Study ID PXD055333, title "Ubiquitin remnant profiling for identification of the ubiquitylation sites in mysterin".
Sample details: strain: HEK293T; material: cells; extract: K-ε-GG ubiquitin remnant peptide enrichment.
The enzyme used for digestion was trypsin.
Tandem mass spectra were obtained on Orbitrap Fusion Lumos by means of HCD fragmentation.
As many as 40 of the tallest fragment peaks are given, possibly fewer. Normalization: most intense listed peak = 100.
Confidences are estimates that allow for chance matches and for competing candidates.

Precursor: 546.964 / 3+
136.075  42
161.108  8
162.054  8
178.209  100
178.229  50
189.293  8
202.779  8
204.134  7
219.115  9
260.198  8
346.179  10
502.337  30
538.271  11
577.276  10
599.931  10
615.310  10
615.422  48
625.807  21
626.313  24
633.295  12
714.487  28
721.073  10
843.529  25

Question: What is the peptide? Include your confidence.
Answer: M(ox)VVESAYEVIK(gg)LK
Match probability: 98%

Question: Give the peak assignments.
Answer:
615.422: y4
136.075: immonium Y
502.337: y3
714.487: y5
843.529: y6
633.295: b6
346.179: b3
219.115: a2
260.198: y2

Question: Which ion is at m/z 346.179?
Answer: The signal at m/z 346.179 corresponds to b3, namely the first 3 residues (MVV), charge 1+.

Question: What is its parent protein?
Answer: L-lactate dehydrogenase B chain (LDHB, P07195), residues 234 to 246.